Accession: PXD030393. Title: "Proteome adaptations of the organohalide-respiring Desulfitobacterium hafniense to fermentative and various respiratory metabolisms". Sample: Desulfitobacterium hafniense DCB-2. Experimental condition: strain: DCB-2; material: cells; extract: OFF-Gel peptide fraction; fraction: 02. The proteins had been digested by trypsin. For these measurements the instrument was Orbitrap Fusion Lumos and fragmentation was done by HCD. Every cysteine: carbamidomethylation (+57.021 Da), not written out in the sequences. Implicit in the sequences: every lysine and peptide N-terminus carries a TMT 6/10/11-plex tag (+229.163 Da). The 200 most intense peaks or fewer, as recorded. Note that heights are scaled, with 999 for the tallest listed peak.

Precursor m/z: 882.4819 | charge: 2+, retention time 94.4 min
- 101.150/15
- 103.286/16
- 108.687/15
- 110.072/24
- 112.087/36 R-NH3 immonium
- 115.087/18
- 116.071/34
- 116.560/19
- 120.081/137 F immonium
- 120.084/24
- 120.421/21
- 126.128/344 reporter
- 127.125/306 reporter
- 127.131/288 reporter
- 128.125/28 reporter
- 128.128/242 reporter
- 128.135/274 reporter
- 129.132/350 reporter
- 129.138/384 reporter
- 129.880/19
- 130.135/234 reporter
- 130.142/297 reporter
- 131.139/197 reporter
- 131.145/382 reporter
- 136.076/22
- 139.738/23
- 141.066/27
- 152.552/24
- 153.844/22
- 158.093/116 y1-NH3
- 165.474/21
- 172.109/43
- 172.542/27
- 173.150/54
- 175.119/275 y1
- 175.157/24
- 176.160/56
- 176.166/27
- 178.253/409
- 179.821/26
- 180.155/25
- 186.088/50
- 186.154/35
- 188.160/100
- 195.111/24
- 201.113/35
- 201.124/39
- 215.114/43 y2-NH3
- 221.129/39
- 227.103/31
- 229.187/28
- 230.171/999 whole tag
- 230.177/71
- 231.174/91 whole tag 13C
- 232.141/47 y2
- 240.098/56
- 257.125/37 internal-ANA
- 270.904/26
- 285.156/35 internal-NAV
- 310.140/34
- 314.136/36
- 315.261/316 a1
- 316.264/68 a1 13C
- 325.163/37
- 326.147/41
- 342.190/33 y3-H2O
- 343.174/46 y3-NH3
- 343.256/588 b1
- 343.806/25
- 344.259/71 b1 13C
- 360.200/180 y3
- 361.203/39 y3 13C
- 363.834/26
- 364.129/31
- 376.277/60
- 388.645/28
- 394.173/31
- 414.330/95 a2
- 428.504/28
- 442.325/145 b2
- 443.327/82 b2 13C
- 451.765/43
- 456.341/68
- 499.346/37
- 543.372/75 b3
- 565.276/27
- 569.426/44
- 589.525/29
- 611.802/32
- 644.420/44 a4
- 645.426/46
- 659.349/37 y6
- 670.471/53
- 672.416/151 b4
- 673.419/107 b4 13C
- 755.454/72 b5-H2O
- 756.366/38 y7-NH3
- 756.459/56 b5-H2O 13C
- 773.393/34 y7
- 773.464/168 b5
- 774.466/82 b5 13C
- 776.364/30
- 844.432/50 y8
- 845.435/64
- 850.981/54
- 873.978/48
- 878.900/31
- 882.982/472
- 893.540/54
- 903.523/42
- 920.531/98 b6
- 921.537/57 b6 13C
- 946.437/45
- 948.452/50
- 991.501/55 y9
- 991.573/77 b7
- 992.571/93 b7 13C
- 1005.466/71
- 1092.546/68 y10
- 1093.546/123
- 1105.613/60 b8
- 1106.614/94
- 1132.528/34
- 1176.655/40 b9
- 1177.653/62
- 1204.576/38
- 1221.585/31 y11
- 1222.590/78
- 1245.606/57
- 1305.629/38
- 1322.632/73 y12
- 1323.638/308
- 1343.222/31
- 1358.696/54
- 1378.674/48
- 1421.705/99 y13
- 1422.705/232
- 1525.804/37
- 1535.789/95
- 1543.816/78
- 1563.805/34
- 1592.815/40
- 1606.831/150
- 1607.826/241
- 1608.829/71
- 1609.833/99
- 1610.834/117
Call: LVTETFANAVEQGR (99%)
Molecular formula: C74[13C]4H127N20[15N]O25
Bond coverage: 12 of 13
Protein: Diguanylate cyclase and metal dependent phosphohydrolase (Dhaf_4565, B8FWR8)
Protein positions: 354-367
Organism: Desulfitobacterium hafniense
Neutral mass: 1762.949 Da
Order not fixed by the main ion series: V10-E11